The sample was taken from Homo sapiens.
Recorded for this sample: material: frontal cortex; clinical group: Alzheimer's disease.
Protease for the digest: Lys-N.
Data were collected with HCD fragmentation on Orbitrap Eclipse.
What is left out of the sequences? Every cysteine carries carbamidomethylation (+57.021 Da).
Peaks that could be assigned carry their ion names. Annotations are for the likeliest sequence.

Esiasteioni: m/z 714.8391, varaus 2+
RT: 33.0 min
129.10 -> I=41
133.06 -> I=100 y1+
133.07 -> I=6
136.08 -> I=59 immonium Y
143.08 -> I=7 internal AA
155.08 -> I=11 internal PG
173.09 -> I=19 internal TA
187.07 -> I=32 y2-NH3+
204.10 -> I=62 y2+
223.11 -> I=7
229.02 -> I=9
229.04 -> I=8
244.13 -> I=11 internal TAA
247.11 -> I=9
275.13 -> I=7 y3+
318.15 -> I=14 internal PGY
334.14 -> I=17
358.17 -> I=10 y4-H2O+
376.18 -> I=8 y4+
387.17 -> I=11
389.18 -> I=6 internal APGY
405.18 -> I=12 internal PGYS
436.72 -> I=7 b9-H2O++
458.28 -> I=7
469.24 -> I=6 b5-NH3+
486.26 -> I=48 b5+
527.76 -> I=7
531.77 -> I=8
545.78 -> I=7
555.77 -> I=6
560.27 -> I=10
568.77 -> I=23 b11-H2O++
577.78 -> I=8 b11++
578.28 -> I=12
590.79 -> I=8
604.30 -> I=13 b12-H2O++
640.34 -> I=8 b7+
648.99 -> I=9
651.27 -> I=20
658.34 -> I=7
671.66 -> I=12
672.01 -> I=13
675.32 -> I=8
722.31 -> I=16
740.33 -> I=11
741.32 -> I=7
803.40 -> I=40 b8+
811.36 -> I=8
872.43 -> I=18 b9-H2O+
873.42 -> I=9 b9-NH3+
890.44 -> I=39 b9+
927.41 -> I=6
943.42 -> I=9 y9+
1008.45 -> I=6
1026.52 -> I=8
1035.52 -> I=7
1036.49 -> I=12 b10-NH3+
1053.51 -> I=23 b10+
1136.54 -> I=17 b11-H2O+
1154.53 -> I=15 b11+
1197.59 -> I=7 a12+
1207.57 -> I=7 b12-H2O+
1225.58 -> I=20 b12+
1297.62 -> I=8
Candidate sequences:
  KTGQAPGYSYTAAN	99%
Mods: none
Protein match: Cytochrome c (CYCS, P99999)
Organism: Homo sapiens
Observed mass: 1427.664 Da
Order not shown by the fragments: K1-A5, P6-G7